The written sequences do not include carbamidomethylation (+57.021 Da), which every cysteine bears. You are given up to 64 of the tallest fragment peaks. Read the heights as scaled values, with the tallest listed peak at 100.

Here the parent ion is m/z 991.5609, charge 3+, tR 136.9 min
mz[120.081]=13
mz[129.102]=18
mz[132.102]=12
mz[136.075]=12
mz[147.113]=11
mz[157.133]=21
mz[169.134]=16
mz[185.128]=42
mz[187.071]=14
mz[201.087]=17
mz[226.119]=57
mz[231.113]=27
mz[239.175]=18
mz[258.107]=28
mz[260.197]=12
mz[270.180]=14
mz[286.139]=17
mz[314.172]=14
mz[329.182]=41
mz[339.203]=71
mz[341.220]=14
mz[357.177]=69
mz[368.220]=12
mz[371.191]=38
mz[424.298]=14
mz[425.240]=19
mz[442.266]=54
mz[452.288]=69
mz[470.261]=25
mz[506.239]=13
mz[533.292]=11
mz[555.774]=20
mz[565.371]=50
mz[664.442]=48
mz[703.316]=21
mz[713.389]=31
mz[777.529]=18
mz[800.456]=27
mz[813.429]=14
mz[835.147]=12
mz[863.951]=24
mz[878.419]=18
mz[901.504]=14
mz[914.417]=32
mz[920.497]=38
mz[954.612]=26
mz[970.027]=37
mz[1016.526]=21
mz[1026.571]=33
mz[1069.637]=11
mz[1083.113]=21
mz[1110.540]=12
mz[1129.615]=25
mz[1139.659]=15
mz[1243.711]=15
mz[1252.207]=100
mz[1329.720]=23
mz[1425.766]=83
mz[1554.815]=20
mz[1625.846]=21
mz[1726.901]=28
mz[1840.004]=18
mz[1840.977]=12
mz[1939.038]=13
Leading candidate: IAEGVPQLLIVLTAEPSGDDVRGPSVVLK
Assignment confidence: high, 99%
Modifications: none
Formula: C133H226N34O42
Intensity explained: 72%
Bonds covered: 17 of 28
Protein: Collagen alpha-3(VI) chain (Col6a3, E9PWQ3)
Protein positions: 1125-1153
Organism: Mus musculus
Neutral mass: 2971.661 Da
Peaks accounted for:
ion	m/z
y1-H2O	129.10
y1	147.11
a2	157.13
b2	185.13
int EG	187.07
int AE	201.09
int PQ	226.12
int AEG	258.11
y2	260.20
int EGV	286.14
b3	314.17
int PQL	339.20
y7-H2O^2	341.22
int AEGV	357.18
b4	371.19
a5	442.27
int PQLL	452.29
b5	470.26
int PQLLI	565.37
int PQLLIV	664.44
y14^2	713.39
y16^2	813.43
y17^2	863.95
y18^2	920.50
y9	954.61
y19^2	970.03
y20^2	1026.57
y10	1069.64
y21^2	1083.11
y22^2	1139.66
y24-NH3^2	1243.71
y24^2	1252.21
y14	1425.77
y15	1554.82
y16	1625.85
y17	1726.90
y18	1840.00
y19	1939.04

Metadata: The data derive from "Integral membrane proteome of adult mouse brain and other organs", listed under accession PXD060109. Origin (species): Mus musculus. Experimental condition: genotype: wild type; material: spleen; extract: integral membrane fraction (carbonate-extracted); time: adult. Protein cleavage by trypsin.